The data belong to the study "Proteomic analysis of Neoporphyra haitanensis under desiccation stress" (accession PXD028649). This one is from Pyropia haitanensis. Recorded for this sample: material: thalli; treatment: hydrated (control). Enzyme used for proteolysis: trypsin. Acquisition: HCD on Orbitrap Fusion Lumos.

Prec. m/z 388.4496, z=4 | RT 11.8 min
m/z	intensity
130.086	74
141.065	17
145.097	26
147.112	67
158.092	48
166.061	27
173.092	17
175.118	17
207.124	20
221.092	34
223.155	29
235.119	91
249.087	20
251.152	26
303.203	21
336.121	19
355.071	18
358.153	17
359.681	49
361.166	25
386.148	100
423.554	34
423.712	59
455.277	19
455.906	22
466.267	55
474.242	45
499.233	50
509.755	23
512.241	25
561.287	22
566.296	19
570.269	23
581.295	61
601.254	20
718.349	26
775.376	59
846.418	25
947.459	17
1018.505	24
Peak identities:
147.11	y1 +K
303.20	y3 +GV
466.27	y4 +Y
581.30	y5 +D
718.35	y6 +H
359.68	y6^2
775.38	y7 +G
846.42	y8 +A
423.71	y8^2
947.46	y9 +T
474.24	y9^2
1018.51	y10 +A
509.76	y10^2
566.30	y11^2 +L
423.55	y12^3 +H
455.91	y13^3 +P
130.09	y1-17
158.09	a2
145.10	internal-AT-28
173.09	internal-AT
207.12	internal-PH-28
221.09	internal-YG
223.16	internal-HL-28
235.12	internal-PH
251.15	internal-HL
336.12	internal-DYG
First choice: NAPHLATAGHDYGVK
Match probability: 99%
Other contenders: -
Formula: C68H103N21O21
Calculated monoisotopic mass: 1549.7637 Da
Cleavages seen: 12 of 14
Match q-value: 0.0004
Order taken from the database: N1-A2, G13-V14